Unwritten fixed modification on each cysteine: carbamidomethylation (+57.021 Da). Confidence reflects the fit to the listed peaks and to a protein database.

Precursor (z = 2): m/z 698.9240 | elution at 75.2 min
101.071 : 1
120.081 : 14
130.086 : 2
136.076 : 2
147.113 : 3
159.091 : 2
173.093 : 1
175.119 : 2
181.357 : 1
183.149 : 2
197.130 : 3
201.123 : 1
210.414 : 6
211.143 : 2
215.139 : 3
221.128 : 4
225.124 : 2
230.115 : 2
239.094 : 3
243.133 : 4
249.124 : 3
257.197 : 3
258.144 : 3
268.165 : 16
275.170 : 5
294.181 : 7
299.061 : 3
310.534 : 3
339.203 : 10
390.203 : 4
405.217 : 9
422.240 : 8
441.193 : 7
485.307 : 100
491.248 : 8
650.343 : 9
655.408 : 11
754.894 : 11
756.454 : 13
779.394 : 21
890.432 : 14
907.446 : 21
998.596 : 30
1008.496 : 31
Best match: ATLLELTGIPLQK, probability 99%
PTMs: none | Theoretical neutral mass: 1395.8337 Da | Explained intensity: 52% | Cleavages seen: 7 of 12 | From protein: Uncharacterized protein (CHLRE_02g143550v5, A8J0S5) | Residues: 71-83 | Precursor neutral mass: 1395.833 Da | Residues the ladder does not order: A1-T2, E5-L6, G8-I9, P10-L11
Fragment assignments: [(485.31, "y4"), (998.60, "y9"), (268.17, "b3-H2O"), (756.45, "y7"), (655.41, "y6"), (339.20, "internal PLQ"), (275.17, "y2"), (243.13, "internal LE"), (258.14, "y2-NH3"), (147.11, "y1"), (215.14, "internal TL"), (197.13, "internal TL-H2O"), (225.12, "internal LE-H2O"), (211.14, "internal IP"), (183.15, "internal IP-CO"), (130.09, "y1-NH3"), (173.09, "b2"), (101.07, "immonium Q")]

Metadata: Taxonomy: Chlamydomonas reinhardtii. The sample: material: cells, membrane-enriched pellet; treatment: control (UV-B blocked); time: 16 h; medium: High Salt Medium. Peptides were produced with trypsin as the protease. Note that the instrument was Q Exactive HF.